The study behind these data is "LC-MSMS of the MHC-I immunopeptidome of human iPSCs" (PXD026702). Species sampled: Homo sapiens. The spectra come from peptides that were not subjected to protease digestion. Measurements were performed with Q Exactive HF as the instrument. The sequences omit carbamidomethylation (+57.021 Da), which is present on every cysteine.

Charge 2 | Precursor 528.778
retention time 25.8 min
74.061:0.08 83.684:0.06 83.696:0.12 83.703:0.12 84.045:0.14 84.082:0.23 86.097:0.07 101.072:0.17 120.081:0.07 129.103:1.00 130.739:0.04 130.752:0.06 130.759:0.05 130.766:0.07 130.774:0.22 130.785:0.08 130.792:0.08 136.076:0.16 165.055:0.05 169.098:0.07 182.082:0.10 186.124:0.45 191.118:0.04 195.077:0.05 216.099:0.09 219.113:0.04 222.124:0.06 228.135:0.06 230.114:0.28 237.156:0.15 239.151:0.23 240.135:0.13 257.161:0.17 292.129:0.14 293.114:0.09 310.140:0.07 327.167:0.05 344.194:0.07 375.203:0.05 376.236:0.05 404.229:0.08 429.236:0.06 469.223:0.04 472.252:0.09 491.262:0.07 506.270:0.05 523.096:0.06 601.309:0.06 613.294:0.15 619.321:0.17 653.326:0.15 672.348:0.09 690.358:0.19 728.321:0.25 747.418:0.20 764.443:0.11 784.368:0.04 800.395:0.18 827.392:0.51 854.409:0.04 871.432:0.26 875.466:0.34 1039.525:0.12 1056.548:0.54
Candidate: GKAFSQKQY
How sure: 99%
Calculated mass: 1055.5400 Da; Matched intensity: 47%; Cleavages seen: 7 of 8; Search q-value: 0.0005; Measured neutral mass: 1055.541 Da
Peak annotations:
prec	1056.55
b2	186.12
y7	871.43
imm. K-NH3	84.08
b3-H2O	239.15
b7	747.42
y6	800.40
b3	257.16
imm. Q	101.07
b6	619.32
imm. Y	136.08
y5	653.33
imm. Q-NH3	84.05
y2-H2O	292.13
b3-NH3	240.14
y1	182.08
int SQKQ	472.25
y2-NH3	293.11
b4	404.23
imm. F	120.08
b5	491.26
y2	310.14
int SQK	344.19
b2-NH3	169.10
b8-H2O++	429.24
b6-H2O	601.31
a4	376.24
y5++	327.17
y7-NH3	854.41